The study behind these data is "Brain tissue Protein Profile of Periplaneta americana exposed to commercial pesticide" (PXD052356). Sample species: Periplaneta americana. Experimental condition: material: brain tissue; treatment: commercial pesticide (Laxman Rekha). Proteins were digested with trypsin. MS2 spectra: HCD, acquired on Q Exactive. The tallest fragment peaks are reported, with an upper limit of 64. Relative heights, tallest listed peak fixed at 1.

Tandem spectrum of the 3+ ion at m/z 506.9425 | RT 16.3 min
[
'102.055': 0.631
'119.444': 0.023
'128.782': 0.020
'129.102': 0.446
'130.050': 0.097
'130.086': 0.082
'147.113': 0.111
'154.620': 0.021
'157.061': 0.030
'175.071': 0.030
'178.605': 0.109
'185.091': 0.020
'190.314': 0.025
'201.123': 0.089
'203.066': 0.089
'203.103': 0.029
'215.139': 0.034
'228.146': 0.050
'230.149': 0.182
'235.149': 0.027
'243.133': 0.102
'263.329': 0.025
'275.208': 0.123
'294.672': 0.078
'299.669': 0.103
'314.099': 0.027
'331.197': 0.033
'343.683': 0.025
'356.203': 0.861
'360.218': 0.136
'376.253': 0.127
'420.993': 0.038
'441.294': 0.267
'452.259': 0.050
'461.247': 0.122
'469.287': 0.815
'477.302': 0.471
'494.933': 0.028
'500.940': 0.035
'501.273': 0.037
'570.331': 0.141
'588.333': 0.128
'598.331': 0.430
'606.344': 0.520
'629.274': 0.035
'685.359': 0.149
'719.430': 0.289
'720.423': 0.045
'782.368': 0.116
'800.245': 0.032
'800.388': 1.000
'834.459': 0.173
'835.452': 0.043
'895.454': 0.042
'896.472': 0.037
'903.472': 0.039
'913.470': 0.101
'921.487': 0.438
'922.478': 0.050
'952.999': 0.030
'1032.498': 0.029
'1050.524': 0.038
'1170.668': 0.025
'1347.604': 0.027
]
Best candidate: RAQLESDLETTKK
Match probability: 0.99
Runners-up: none found
PTMs: none; Formula: C63H111N19O24; Calculated mass: 1517.8049 Da; Precursor mass error: +0.5 ppm; Intensity explained: 90%; Backbone bonds with an ion: 11 of 12; Observed mass: 1517.806 Da
Annotated peaks:
  102.055 imm E
  129.102 y1-H2O
  130.086 y1-NH3
  147.113 y1
  175.071 int(SD-CO)
  178.605 b3++
  185.091 int(TT-H2O)
  203.066 int(SD)
  203.103 int(TT)
  215.139 int(LE-CO)
  228.146 b2
  230.149 y4-H2O++
  235.149 b4++
  243.133 int(LE)
  275.208 y2
  294.672 y5-H2O++
  299.669 b5++
  331.197 int(TTK)
  356.203 b3
  360.218 y6++
  376.253 y3
  441.294 a4
  452.259 b4-NH3
  461.247 y8++
  469.287 b4
  477.302 y4
  500.940 precursor-H2O+++
  501.273 precursor-H2O+++ M+1
  570.331 a5
  588.333 y5-H2O
  598.331 b5
  606.344 y5
  685.359 b6
  719.430 y6
  800.388 b7
  834.459 y7
  895.454 b8-H2O
  903.472 y8-H2O
  913.470 b8
  921.487 y8
  1050.524 y9